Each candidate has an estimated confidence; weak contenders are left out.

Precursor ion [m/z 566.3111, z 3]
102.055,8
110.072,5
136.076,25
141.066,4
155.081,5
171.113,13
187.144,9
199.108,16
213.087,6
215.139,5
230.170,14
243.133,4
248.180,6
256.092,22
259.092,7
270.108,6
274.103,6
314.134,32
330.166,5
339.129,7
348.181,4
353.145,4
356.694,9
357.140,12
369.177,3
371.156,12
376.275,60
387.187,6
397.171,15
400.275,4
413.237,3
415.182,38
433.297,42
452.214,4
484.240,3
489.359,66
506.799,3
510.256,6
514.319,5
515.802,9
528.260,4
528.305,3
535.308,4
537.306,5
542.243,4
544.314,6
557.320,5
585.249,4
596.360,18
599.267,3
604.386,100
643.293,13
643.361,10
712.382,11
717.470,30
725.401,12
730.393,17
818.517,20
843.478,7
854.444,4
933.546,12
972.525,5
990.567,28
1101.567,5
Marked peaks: y1 at 376.275, y2 at 433.297, Y immonium at 136.076, y3 at 596.360, b5 at 730.393, intact tag at 230.170, y4 at 725.401, b5-H2O at 712.382, b4 at 643.361, E immonium at 102.055, b6 at 843.478, b7 at 972.525, b3 at 514.319, b8 at 1101.567, internal ESL at 330.166, y5 at 854.444, b2 at 400.275
Candidate: (tmt)-AVNESLEEYGK(tmt) [99%]
Elemental formula: C69[13C]8H123N15[15N]2O25; Theoretical neutral mass: 1695.9085 Da; Bonds covered: 9 of 10; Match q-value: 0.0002

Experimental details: The sample comes from Oceanidesulfovibrio marinus. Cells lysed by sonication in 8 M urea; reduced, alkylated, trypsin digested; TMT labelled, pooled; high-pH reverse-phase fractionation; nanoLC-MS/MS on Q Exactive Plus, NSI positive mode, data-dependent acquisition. Sample details: run type: fraction series; strain: CS1; material: cells. Enzymatic digestion was performed using trypsin. The mass spectrometer used was Q Exactive Plus, with HCD as the fragmentation method.